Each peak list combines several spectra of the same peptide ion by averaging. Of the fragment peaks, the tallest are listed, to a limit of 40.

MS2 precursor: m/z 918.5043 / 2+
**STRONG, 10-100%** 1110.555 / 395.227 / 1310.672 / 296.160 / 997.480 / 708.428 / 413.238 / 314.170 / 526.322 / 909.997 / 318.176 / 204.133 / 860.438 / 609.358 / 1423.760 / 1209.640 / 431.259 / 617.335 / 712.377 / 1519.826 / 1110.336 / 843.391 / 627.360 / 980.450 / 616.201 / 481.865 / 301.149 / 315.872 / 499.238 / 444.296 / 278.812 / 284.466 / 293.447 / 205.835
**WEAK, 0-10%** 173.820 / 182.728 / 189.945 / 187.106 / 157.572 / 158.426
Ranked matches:
#1 [Formyl]-VVSVLTVLHQDWLNGK (more likely than not)
#2 VVS[Formyl]VLTVLHQDWLNGK (less likely)
Assigned peaks (top candidate):
- y2, 204.133
- y3, 318.176
- y4, 431.259
- y5, 617.335
- y7, 860.438
- y8, 997.480
- y8^2, 499.238
- y9, 1110.555
- y10, 1209.640
- y11, 1310.672
- y12, 1423.760
- y12^2, 712.377
- b3, 314.170
- b4, 413.238
- b5, 526.322
- b6, 627.360
- y2-NH3, 187.106
- y3-NH3, 301.149
- y7-NH3, 843.391
- y8-NH3, 980.450
- b3-H2O, 296.160
- b4-H2O, 395.227
- b6-H2O, 609.358
- b7-H2O, 708.428
- precursor-NH3^2, 909.997

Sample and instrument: Fragmentation mode: HCD.